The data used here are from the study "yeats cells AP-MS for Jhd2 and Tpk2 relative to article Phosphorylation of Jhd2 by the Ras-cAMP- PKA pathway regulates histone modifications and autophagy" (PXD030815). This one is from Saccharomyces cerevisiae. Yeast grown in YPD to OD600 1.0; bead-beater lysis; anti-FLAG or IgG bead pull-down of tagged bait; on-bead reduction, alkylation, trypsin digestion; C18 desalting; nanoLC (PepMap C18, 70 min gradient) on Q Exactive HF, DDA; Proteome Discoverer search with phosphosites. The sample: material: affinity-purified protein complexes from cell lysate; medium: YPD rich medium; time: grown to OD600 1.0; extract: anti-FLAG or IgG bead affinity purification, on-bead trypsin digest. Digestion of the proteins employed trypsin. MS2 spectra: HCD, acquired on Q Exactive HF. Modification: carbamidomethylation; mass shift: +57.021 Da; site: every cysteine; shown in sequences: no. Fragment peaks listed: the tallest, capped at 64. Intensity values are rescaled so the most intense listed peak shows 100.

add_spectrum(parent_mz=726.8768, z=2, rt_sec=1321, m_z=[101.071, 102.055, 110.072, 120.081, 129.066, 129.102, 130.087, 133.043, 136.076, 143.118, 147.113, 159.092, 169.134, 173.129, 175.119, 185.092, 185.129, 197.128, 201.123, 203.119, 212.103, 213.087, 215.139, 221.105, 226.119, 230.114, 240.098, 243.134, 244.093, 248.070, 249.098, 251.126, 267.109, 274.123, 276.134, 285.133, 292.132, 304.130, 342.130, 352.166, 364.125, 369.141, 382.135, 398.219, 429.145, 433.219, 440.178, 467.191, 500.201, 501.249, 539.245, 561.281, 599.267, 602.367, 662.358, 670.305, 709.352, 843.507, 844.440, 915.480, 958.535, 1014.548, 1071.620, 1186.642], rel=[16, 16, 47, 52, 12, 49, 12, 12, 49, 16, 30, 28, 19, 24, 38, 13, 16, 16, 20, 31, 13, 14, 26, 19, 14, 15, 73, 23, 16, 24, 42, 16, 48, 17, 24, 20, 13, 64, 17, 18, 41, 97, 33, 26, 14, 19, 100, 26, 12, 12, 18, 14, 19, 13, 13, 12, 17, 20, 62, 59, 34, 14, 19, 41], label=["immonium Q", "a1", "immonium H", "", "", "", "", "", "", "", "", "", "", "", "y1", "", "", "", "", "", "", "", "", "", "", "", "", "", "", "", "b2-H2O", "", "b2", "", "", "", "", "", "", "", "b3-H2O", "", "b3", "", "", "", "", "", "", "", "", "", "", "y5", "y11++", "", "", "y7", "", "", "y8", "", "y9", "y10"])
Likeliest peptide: EHDIDQLNVTLR
Match confidence: near certain
Next best: nothing close
Formula: C61H101N19O22 | Matched intensity: 24% | Precursor neutral mass: 1451.739 Da